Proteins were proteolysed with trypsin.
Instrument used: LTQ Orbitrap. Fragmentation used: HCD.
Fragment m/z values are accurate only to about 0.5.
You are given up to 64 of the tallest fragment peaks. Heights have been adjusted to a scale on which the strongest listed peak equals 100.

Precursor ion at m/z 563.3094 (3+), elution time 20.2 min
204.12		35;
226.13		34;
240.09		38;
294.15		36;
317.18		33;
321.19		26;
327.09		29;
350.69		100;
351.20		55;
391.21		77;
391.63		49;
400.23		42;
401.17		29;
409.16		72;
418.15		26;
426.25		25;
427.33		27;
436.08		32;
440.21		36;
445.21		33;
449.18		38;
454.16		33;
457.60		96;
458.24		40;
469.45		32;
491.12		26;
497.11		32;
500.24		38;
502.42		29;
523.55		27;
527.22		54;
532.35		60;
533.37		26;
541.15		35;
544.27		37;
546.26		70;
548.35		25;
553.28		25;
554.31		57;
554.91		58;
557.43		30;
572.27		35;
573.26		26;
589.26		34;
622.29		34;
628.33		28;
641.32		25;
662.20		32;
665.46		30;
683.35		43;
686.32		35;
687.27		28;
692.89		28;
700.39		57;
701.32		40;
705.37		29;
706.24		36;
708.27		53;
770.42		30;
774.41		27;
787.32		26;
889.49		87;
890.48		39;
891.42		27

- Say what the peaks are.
  y2 204.12
y3 317.18
y5 532.35
y7 774.41
y8 889.49
b2 294.15
b3 409.16
b4 572.27
b5 700.39
b5²⁺ 350.69
b6²⁺ 400.23
b10²⁺ 622.29
b11²⁺ 686.32
y4-H2O or y11³⁺ 427.33
y4 or y8²⁺ 445.21
parent-H2O³⁺ 557.43
y5 iso1 533.37
y8 iso1 890.48

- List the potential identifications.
  HRDYKVDLESKLGK 99%

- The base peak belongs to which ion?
  The ion b5²⁺ gives the peak at m/z 350.69; it corresponds to the first 5 residues (HRDYK), charge 2+.